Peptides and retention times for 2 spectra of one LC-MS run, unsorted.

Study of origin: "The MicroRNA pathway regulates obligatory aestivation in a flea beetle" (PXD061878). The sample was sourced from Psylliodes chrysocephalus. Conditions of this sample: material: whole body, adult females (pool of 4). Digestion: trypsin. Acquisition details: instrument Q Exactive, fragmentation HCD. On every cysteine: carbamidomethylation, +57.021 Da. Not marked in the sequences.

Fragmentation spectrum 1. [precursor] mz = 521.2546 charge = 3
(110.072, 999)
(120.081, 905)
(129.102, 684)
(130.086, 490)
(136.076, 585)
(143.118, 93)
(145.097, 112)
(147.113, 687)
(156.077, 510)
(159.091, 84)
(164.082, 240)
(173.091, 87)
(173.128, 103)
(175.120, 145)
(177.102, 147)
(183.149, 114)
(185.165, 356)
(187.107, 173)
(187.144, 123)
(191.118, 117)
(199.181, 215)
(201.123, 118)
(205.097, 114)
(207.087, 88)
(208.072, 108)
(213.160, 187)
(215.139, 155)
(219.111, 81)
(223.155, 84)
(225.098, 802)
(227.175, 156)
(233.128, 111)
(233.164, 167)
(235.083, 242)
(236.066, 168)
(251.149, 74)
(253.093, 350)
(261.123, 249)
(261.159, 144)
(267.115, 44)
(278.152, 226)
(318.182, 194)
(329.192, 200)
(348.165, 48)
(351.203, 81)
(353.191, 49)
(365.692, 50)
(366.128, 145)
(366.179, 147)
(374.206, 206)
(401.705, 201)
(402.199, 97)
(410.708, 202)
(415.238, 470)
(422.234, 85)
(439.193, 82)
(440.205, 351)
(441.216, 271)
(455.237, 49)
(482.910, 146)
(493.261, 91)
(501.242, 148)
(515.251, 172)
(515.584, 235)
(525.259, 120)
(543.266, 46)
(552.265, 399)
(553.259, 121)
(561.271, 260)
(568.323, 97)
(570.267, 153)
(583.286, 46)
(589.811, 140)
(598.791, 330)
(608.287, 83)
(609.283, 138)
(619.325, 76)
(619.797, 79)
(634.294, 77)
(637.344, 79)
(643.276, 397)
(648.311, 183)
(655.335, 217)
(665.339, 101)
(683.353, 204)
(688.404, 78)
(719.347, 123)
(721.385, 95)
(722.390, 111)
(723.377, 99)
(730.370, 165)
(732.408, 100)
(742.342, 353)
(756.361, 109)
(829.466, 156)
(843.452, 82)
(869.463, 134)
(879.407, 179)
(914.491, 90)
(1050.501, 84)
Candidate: N(+0.98)HIFGIHVSDYMK
Confidence: almost certain
Assignments:
m/z 147.113: y1 +K
m/z 278.152: y2 +M
m/z 441.216: y3 +Y
m/z 643.276: y5 +SD
m/z 742.342: y6 +V
m/z 879.407: y7 +H
m/z 440.205: y7^2
m/z 525.259: y9^2 +GI
m/z 598.791: y10^2 +F
m/z 655.335: y11^2 +I
m/z 482.910: y12^3 +H
m/z 253.093: b2 +N(+0.98)H
m/z 366.179: b3 +I
m/z 570.267: b5 +FG
m/z 683.353: b6 +I
m/z 410.708: b7^2 +H
m/z 561.271: b10^2 +VSD
m/z 129.102: y1-H2O
m/z 130.086: y1-NH3
m/z 261.123: y2-NH3
m/z 235.083: b2-H2O
m/z 236.066: b2-NH3
m/z 348.165: b3-H2O
m/z 665.339: b6-H2O
m/z 401.705: b7-H2O^2
m/z 402.199: b7-NH3^2
m/z 634.294: b11-NH3^2
m/z 225.098: a2
m/z 515.251: p-H2O^3
m/z 515.584: p-NH3^3
m/z 177.102: int. FG-CO
m/z 187.107: int. VS
m/z 205.097: int. FG
m/z 223.155: int. HI-CO
m/z 233.164: int. IF-CO
m/z 251.149: int. HI
m/z 261.159: int. IF
m/z 318.182: int. IFG
m/z 366.128: int. SDY
m/z 439.193: int. HVSD
m/z 455.237: int. HIFG
m/z 110.072: Imm-H
m/z 120.081: Imm-F
m/z 136.076: Imm-Y
RT: 46.8 min

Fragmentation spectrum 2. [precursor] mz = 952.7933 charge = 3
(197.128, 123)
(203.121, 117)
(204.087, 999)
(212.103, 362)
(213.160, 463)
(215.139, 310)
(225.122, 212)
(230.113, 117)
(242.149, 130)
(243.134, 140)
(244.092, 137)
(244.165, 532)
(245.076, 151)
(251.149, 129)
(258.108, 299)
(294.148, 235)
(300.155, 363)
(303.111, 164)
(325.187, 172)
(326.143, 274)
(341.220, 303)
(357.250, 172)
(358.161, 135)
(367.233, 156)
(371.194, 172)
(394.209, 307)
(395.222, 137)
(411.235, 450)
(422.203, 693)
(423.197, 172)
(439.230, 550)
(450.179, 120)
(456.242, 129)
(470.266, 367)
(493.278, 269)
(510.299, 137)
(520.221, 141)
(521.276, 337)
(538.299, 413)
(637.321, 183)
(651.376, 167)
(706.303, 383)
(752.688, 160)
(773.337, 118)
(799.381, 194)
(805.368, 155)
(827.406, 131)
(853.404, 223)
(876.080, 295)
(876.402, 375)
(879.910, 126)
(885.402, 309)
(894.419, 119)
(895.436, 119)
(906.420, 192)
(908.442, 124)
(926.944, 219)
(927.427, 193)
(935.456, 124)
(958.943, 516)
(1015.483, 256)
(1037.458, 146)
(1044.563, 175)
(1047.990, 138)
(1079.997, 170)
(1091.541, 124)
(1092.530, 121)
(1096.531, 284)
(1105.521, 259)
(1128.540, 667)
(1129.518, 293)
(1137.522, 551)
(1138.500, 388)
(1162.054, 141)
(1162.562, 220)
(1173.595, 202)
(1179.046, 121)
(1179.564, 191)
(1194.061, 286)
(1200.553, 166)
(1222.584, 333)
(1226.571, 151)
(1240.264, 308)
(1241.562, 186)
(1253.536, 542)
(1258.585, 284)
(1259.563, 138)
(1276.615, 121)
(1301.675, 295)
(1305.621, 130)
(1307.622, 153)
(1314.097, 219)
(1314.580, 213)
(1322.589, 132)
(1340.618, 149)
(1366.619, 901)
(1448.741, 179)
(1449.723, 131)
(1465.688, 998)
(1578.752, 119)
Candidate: VIQEIDEIFGDSDRPATFADTLEM(+15.99)K
Confidence: almost certain
Assignments:
m/z 294.148: y2 +M(+15.99)K
m/z 423.197: y3 +E
m/z 637.321: y5 +TL
m/z 799.381: y14^2
m/z 885.402: y16^2 +GD
m/z 958.943: y17^2 +F
m/z 1015.483: y18^2 +I
m/z 1079.997: y19^2 +E
m/z 1137.522: y20^2 +D
m/z 1194.061: y21^2 +I
m/z 1258.585: y22^2 +E
m/z 1322.589: y23^2 +Q
m/z 213.160: b2 +VI
m/z 341.220: b3 +Q
m/z 470.266: b4 +E
m/z 827.406: b7 +IDE
m/z 805.368: y7-H2O
m/z 1222.584: y11-NH3
m/z 853.404: y16-CH4SO^2
m/z 876.402: y16-H2O^2
m/z 926.944: y17-CH4SO^2
m/z 1105.521: y20-CH4SO^2
m/z 1162.054: y21-CH4SO^2
m/z 1314.097: y23-NH3^2
m/z 935.456: b17-NH3^2
m/z 358.161: int. EID
m/z 371.194: int. IQE
m/z 1162.562: y21-CH4SO^2 isotope
RT: 71.9 min